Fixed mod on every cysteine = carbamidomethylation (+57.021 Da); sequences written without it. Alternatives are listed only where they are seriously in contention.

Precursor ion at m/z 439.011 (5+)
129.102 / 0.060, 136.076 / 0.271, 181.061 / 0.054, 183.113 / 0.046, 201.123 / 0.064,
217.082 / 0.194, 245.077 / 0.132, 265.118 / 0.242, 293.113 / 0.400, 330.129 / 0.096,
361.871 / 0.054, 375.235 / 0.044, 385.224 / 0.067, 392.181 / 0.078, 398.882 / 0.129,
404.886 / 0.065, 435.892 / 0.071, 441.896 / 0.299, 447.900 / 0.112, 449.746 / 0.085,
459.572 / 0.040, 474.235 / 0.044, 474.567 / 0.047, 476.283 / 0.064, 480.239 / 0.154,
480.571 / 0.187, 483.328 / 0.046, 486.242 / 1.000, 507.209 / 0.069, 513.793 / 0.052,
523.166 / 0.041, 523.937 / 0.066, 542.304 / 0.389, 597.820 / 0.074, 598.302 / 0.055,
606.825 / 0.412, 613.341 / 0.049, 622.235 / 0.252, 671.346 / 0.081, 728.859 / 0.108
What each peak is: 375.235 y3, 476.283 y4, 613.341 y5, 385.224 y6 2+, 449.746 y7 2+, 513.793 y8 2+, 542.304 y9 2+, 361.871 y9 3+, 606.825 y10 2+, 404.886 y10 3+, 671.346 y11 2+, 447.900 y11 3+, 728.859 y12 2+, 486.242 y12 3+, 523.937 y13 3+, 293.113 b2, 392.181 b3, 507.209 b4, 622.235 b5, 597.820 y10-H2O 2+, 265.118 a2, 183.113 internal LS-H2O, 201.123 internal LS, 217.082 internal DE-CO, 245.077 internal DE, 330.129 internal VDD, 136.076 imm(Y)
What it could be:
1. YEVDDIDEEGKERHTLSR: 99%
Mods: none
Calculated mass: 2190.0189 Da
Explained intensity: 79%
Backbone bonds with an ion: 14 of 17
Source protein: SAGA-associated factor 29 (SGF29, Q96ES7)
Organism: Homo sapiens
Neutral mass: 2190.019 Da
Residues whose order the peaks leave open: Y1-E2, L16-R18

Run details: Sample from Homo sapiens. Digestion of the proteins employed trypsin. Fragmentation by HCD.